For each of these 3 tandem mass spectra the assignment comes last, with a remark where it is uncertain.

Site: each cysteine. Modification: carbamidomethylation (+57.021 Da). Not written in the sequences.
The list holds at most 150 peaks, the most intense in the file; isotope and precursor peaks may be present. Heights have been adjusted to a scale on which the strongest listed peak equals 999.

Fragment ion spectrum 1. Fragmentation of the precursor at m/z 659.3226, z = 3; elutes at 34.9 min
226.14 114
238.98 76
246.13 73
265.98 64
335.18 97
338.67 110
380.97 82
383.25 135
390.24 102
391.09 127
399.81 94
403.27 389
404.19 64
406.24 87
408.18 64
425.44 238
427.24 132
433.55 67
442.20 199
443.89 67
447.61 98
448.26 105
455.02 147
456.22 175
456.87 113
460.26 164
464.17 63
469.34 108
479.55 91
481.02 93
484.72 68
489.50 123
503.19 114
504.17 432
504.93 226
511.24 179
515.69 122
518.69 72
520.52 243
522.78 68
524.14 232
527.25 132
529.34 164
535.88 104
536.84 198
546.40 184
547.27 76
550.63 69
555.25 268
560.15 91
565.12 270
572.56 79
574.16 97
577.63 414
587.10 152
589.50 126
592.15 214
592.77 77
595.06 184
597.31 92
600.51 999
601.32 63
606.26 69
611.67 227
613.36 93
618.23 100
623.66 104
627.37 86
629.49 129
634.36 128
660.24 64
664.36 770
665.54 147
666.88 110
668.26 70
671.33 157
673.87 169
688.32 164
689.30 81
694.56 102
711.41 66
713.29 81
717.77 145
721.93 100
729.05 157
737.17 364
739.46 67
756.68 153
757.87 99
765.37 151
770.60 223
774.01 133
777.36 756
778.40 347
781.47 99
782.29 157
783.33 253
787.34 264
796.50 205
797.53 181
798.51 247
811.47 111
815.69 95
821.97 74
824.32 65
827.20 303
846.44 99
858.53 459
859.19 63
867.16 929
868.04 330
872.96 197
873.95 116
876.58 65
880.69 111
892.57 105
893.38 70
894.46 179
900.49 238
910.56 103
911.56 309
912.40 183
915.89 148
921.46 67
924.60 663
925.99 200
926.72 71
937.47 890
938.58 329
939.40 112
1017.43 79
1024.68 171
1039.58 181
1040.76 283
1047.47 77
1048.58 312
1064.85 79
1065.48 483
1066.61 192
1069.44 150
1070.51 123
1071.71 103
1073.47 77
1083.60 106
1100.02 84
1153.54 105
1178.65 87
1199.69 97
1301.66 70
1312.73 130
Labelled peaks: 226.14 [b2-H2O], 399.81 [b7(2+)], 403.27 [y4], 404.19 [y4 iso1], 456.22 [b8(2+)], 469.34 [y8(2+)], 504.17 [y5], 520.52 [b9(2+)], 600.51 [b10(2+)], 664.36 [y6], 665.54 [y6 iso1], 737.17 [b12(2+)], 777.36 [y7], 778.40 [y7 iso1], 781.47 [b7-NH3], 787.34 [b13(2+)], 798.51 [b7], 867.16 [y15(2+)], 872.96 [b15(2+)], 911.56 [b8], 912.40 [b8 iso1], 924.60 [y16(2+)], 937.47 [y8], 938.58 [y8 iso1], 1039.58 [b9], 1047.47 [y9-H2O], 1065.48 [y9], 1066.61 [y9 iso1], 1178.65 [y10], 1199.69 [b10], 1312.73 [b11]
Shortlist:
1) KDNRGNLLQCICTGNGR, 0.99

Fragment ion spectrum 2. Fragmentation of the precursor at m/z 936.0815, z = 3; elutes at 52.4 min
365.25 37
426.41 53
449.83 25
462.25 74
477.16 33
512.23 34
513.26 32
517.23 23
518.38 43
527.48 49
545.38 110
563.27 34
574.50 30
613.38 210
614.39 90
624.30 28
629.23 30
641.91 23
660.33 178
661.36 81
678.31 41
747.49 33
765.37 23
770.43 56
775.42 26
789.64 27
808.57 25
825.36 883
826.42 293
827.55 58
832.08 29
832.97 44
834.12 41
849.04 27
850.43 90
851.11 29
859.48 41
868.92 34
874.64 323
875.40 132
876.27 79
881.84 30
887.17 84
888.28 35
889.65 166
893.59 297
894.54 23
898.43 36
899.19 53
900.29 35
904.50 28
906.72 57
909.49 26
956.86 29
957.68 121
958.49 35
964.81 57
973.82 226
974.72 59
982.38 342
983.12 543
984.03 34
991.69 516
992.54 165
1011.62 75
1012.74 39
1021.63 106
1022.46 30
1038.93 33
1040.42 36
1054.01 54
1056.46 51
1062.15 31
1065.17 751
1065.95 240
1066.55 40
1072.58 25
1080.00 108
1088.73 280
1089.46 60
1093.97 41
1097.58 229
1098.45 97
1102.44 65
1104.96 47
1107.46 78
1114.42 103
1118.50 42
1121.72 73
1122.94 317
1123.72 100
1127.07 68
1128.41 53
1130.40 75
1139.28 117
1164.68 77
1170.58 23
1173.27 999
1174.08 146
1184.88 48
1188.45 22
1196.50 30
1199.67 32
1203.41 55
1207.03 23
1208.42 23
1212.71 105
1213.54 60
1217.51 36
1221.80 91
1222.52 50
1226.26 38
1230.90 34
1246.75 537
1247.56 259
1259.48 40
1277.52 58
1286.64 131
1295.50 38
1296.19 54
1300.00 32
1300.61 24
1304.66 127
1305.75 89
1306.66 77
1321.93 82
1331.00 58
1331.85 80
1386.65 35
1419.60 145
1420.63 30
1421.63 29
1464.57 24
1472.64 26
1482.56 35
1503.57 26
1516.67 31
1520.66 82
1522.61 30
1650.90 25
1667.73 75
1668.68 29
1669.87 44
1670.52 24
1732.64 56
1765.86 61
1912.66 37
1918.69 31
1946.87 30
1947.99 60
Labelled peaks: 365.25 [y3], 462.25 [b4], 512.23 [y4], 545.38 [b5-H2O or b10-H2O(2+)], 563.27 [b5], 613.38 [y5], 614.39 [y5 iso1], 660.33 [b6-H2O], 661.36 [b6-H2O iso1], 678.31 [b6], 765.37 [b7], 770.43 [y13(2+)], 825.36 [y7], 826.42 [y7 iso1], 850.43 [y14(2+)], 889.65 [b15-H2O(2+)], 982.38 [b17-H2O(2+)], 991.69 [b17(2+)], 1011.62 [y9], 1012.74 [y9 iso1], 1021.63 [y17(2+)], 1065.17 [y18(2+)], 1088.73 [b19-H2O(2+)], 1097.58 [b19(2+)], 1107.46 [b10], 1122.94 [y19(2+)], 1173.27 [y20(2+)], 1212.71 [b21-H2O(2+)], 1221.80 [b21(2+)], 1246.75 [y21(2+)], 1321.93 [b23-H2O(2+) or b23-NH3(2+)]
Shortlist:
1) EGKFTDSENVCQERDADPDTFFAK, 0.99

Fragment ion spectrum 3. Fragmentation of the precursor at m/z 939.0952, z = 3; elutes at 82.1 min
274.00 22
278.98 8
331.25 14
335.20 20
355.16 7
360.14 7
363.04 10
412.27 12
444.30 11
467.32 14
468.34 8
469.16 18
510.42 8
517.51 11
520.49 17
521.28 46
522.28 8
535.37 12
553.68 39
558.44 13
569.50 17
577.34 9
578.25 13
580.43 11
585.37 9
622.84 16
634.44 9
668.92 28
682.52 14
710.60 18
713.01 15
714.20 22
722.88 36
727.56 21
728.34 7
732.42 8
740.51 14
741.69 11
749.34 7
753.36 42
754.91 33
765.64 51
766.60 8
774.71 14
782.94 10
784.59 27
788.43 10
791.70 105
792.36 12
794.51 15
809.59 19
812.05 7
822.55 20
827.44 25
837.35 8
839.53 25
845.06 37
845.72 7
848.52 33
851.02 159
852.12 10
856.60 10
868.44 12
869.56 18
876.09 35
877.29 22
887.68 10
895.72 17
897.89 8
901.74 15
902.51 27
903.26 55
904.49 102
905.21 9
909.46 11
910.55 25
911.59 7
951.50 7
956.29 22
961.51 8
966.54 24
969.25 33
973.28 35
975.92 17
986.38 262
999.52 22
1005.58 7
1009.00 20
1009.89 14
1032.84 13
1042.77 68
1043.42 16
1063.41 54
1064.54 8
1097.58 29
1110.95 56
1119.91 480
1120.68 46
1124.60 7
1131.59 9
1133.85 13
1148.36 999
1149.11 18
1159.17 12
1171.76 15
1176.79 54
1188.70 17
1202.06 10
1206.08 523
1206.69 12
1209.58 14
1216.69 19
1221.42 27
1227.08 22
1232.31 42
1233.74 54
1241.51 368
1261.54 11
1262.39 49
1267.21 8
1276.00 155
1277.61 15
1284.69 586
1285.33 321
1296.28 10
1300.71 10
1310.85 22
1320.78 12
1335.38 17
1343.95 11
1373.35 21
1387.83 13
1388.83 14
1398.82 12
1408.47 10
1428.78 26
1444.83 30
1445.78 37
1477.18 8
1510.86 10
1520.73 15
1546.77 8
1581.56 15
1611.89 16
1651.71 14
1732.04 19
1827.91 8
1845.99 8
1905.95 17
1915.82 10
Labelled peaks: no ion series assigned
Shortlist: not identified

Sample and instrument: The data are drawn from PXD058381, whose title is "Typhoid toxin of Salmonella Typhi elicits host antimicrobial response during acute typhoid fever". The sample under study is from Homo sapiens. Plasma immunodepleted of 14 abundant proteins (MARS-14), acetone precipitated, S-Trap trypsin digestion; nanoLC (125 min gradient, C18) on Orbitrap Elite, label-free quantification with MaxQuant. The proteins were cleaved with trypsin. Fragment spectra were generated by CID and measured on LTQ Orbitrap Elite. Fragment masses are of low resolution, good to about 0.5 m/z.